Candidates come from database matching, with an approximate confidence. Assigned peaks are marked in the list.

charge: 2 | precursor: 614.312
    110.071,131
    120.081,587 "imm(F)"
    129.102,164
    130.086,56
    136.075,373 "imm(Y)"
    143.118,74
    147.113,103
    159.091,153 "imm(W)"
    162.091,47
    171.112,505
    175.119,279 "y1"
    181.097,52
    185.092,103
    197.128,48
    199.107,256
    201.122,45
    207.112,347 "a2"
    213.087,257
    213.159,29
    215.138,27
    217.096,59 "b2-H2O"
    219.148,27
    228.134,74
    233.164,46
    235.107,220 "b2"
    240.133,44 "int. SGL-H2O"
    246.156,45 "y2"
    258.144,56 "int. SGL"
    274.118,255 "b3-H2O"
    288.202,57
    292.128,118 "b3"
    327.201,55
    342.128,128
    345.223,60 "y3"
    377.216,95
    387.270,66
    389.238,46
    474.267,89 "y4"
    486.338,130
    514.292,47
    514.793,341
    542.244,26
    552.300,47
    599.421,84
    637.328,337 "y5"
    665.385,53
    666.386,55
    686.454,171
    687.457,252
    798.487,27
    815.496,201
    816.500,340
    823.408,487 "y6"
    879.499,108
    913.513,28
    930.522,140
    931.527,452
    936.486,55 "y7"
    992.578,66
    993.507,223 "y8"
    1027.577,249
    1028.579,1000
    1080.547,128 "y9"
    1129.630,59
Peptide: FSGLWYEVAR, very strong
PTMs: none
Chemical formula: C59H82N14O15
Precursor neutral mass: 1226.609 Da
Order not shown by the fragments: none

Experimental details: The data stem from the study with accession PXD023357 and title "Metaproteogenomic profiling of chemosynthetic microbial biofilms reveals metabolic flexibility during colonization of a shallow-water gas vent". Experimental condition: organism: microbial mat metagenome (Epsilon- and Gammaproteobacteria); material: filamentous microbial biofilm; setting: shallow-water marine gas vent, about 3 m depth; extract: total protein, Laemmli buffer and urea, in-gel trypsin digest; method: label-free nanoLC-MS/MS, C18, Q Exactive HF, data-dependent acquisition. The digestion used trypsin.